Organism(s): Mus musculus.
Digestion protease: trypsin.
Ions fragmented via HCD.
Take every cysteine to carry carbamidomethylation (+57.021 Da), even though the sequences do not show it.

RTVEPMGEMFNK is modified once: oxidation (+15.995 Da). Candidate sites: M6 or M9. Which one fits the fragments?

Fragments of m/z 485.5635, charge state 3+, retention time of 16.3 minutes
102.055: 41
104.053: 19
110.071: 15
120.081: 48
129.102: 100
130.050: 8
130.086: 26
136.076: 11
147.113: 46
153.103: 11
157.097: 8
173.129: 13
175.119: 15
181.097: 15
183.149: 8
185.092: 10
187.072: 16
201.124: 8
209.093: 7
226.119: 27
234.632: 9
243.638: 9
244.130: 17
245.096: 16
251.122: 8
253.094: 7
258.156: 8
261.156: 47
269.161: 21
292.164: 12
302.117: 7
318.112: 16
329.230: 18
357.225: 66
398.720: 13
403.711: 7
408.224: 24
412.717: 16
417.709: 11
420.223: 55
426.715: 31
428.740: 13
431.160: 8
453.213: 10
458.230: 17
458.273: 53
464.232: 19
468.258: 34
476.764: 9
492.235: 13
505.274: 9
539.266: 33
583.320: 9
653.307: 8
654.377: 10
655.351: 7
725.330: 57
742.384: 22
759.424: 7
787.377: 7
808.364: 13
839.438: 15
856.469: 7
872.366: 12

y4 at 539.266, y6 at 725.330 and b7 at 787.377: consistent with M6, not with M9. Assigned site M6: RTVEPM(+15.99)GEMFNK.

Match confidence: confident, 99%
Assignments: y1 147.113 | y2 261.156 | y3 408.224 | y4 539.266 | y6 725.330 | y7 872.366 | b2 258.156 | b3 357.225 | b4++ 243.638 | b5 583.320 | b5++ 292.164 | b7 787.377 | y1-H2O 129.102 | y1-NH3 130.086 | y2-NH3 244.130 | y7-CH4SO 808.364 | b4-H2O 468.258 | b4-H2O++ 234.632 | a3 329.230 | p-CH4SO+++ 464.232 | int(PM(+15.99)G) 302.117 | int(GEM) 318.112 | int(EPM(+15.99)G) 431.160 | Imm-E 102.055 | Imm-M 104.053 | Imm-F 120.081